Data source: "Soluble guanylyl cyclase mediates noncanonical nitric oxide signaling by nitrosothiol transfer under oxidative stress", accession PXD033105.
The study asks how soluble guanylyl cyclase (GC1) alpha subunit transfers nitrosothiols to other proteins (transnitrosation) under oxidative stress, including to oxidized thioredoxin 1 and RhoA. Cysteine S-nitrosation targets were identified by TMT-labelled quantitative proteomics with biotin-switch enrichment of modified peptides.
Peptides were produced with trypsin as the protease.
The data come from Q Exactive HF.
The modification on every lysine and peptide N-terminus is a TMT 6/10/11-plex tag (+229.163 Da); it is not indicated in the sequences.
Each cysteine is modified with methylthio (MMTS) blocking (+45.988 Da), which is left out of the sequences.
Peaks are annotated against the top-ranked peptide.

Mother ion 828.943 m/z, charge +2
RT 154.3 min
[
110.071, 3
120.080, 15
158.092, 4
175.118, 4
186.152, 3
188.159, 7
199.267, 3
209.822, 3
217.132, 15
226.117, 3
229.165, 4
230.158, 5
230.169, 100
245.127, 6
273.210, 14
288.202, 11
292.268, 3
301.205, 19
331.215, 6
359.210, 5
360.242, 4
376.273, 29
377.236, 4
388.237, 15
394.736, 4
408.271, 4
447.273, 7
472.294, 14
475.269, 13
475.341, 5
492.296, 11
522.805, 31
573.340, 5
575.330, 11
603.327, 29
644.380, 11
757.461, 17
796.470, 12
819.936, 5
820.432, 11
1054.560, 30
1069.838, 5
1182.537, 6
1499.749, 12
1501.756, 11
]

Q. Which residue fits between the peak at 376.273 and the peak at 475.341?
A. A residue mass of 99.068, that of valine (V), matches the observed gap of 99.068.

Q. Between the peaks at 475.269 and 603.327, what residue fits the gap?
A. gap=128.058; residue=glutamine (Q); residue mass=128.059

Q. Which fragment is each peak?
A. y1 +K (376.273); y2 +V (475.341); y7 (1054.560); b1 +A (301.205); b2 +S (388.237); b3 +S (475.269); b4 +Q (603.327); b9 (1182.537); a1 (273.210); a2 (360.242); a3 (447.273); a4 (575.330); p-H2O(2+) (819.936); p-NH3(2+) (820.432); imm(F) (120.080); cleaved tag (230.169)

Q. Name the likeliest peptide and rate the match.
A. ASSQPFCSVVK, probability 99%

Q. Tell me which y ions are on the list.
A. y1, y2 and y7.

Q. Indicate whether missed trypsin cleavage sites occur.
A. The peptide contains none.